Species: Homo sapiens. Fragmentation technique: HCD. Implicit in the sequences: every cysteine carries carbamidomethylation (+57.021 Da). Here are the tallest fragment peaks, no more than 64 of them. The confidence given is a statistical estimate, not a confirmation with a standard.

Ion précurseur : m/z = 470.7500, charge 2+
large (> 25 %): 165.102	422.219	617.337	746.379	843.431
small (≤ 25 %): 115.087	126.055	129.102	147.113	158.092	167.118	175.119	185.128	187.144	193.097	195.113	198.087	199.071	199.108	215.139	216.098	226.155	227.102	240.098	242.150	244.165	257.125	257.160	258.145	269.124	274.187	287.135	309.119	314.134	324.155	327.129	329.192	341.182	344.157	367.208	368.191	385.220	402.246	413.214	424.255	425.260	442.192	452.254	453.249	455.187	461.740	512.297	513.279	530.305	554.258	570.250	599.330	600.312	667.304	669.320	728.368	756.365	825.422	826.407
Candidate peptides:
- PPESQQVR (prob. 90%)
Mods: none; Elemental formula: C39H65N13O14; Calculated monoisotopic mass: 939.4774 Da; Intensity explained: 78%; Protein: ADP-ribosylation factor-binding protein GGA1 (GGA1, Q9UJY5); Residues: 436-443; Species: Homo sapiens
Explained peaks: y7 843.431; y5 617.337; y6 746.379; y7^2+ 422.219; PE-CO internal 199.108; y1 175.119; PE internal 227.102; y6-H2O 728.368; y7-H2O^2+ 413.214; y4 530.305; y3 402.246; y2 274.187; y7-NH3 826.407; b2 195.113; SQ internal 216.098; PES internal 314.134; y5-NH3 600.312; y1-NH3 158.092; b6 667.304; y4-NH3 513.279; SQQ internal 344.157; b3 324.155; y7-H2O 825.422; PESQQ internal 570.250; y3-NH3 385.220; y5-H2O 599.330; PESQQV internal 669.320; a2 167.118; SQ-H2O internal 198.087; y2-NH3 257.160; prec-H2O^2+ 461.740; PESQ internal 442.192; y4-H2O 512.297; QQ internal 257.125